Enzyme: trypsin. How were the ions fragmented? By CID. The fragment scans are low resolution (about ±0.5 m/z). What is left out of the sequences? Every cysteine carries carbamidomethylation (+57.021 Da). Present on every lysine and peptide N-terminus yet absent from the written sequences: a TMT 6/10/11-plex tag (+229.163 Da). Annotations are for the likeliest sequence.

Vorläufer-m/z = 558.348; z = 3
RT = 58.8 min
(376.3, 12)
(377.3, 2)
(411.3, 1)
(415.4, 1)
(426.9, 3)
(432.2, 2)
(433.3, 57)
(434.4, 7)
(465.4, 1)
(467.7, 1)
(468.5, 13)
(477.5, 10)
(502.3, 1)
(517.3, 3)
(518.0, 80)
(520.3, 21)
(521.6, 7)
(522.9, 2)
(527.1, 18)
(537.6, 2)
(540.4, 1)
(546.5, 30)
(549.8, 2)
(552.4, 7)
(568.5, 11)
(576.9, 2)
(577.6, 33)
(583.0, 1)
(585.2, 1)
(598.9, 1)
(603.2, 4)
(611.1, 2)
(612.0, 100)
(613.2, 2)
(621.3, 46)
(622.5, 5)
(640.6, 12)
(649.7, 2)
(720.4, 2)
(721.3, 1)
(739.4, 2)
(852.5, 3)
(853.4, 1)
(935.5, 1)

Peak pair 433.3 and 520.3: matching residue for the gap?
Difference 87.0, in line with serine (S) (residue mass 87.0).

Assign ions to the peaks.
376.3 → y1
377.3 → y1 isotope
426.9 → b6(2+)
433.3 → y2
434.4 → y2 isotope
477.5 → b7(2+)
518.0 → b8-H2O(2+)
520.3 → y3
527.1 → b8(2+)
552.4 → prec-H2O(3+)
568.5 → b9-H2O(2+)
577.6 → b9(2+)
612.0 → b10-H2O(2+)
621.3 → y4
622.5 → y4 isotope
640.6 → b11-H2O(2+)
739.4 → b5
852.5 → b6
853.4 → b6 isotope

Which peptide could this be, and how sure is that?
1) IDPALLTVTSGK: very high, 99%

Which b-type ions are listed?
b5, b6, b7, b8 and b9.

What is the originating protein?
Natural cytotoxicity triggering receptor 3 ligand 1 (NCR3LG1, Q68D85), residues 385 to 396.

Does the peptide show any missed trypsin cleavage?
Zero missed sites.